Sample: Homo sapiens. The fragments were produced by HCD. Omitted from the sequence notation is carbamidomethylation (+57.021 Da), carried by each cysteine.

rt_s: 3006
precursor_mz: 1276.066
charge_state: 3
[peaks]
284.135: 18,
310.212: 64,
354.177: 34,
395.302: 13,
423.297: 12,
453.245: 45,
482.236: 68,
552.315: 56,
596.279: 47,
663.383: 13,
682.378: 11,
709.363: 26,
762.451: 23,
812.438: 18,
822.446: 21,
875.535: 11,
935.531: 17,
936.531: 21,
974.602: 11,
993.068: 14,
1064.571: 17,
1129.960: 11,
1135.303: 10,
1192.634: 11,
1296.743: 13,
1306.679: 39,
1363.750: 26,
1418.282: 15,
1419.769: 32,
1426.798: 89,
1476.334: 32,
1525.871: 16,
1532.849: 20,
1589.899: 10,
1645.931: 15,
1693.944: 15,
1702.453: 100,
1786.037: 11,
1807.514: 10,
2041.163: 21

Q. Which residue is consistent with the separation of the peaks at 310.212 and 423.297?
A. For a gap of 113.085, the match is leucine or isoleucine (L/I), with residue mass 113.084.

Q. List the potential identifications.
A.
1. VLPIPQQVVPYPQRAVPVQALLLNQELLLNPTHQ	0.99

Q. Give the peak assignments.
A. 284.135 -> y2, 310.212 -> b3, 354.177 -> int(PQQ), 395.302 -> a4, 423.297 -> b4, 453.245 -> int(PQQV), 482.236 -> y4, 552.315 -> int(PQQVV), 596.279 -> y5, 663.383 -> int(PIPQQV), 709.363 -> y6, 822.446 -> y7, 875.535 -> b8, 935.531 -> y8, 974.602 -> b9, 1064.571 -> y9, 1192.634 -> y10, 1296.743 -> y23(2+), 1306.679 -> y11, 1418.282 -> y25-17(2+), 1419.769 -> y12, 1426.798 -> y25(2+), 1476.334 -> y26(2+), 1525.871 -> y27(2+), 1532.849 -> y13, 1589.899 -> y28(2+), 1645.931 -> y14, 1693.944 -> y30-17(2+), 1702.453 -> y30(2+), 1786.037 -> b16, 1807.514 -> y32(2+), 2041.163 -> y18

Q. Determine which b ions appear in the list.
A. b3, b4, b8, b9 and b16.

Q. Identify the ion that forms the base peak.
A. That's y30(2+) at m/z 1702.453, in other words the last 30 residues (PQQVVPYPQRAVPVQALLLNQELLLNPTHQ), charge 2+.

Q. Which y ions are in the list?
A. y2, y4, y5, y6, y7, y8, y9, y10, y11, y12, y13, y14, y18, y23, y25, y26, y27, y28, y30 and y32.